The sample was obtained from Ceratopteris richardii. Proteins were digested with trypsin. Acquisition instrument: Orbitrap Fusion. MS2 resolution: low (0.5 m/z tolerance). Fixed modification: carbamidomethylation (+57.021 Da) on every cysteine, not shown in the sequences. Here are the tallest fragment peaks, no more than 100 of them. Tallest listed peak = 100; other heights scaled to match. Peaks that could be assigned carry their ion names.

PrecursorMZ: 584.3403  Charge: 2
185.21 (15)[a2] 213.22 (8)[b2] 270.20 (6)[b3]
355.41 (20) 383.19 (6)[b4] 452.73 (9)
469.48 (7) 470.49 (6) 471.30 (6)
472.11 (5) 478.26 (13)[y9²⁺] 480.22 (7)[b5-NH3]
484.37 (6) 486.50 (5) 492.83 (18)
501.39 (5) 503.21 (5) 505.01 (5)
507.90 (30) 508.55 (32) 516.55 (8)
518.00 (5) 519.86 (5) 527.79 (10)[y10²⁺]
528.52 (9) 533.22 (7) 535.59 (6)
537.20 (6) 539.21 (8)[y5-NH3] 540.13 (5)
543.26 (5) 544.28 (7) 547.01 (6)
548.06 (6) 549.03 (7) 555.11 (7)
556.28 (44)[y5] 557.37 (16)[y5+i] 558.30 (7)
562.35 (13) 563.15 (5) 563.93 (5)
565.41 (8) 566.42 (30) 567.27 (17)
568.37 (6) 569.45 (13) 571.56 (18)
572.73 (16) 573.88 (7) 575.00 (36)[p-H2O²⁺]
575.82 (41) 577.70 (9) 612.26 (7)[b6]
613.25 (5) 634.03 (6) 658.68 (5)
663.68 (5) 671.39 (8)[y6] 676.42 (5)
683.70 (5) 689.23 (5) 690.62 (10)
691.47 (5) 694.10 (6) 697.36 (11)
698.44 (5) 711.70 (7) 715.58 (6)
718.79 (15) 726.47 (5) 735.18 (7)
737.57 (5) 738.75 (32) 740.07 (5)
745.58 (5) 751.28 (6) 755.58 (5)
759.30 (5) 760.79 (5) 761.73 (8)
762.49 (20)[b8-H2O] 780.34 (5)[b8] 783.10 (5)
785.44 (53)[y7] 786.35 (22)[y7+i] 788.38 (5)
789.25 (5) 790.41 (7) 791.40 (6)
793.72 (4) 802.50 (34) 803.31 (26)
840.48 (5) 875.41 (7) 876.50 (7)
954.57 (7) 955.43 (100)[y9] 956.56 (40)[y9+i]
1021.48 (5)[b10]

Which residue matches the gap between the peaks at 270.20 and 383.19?
Measured gap 112.99 versus residue mass 113.08: a match to leucine or isoleucine (L/I).

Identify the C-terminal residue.
Lysine [K].

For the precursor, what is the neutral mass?
1166.666 Da, the result of (m/z minus 1.00728) times 2.

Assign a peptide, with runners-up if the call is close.
LVGINDPAQLK (secure, 99%)

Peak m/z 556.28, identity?
The peak at m/z 556.28 is y5: the last 5 residues (PAQLK), charge 1+.

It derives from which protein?
Uncharacterized protein (KP509_31G070200, A0A8T2R0G5), residues 290 to 300.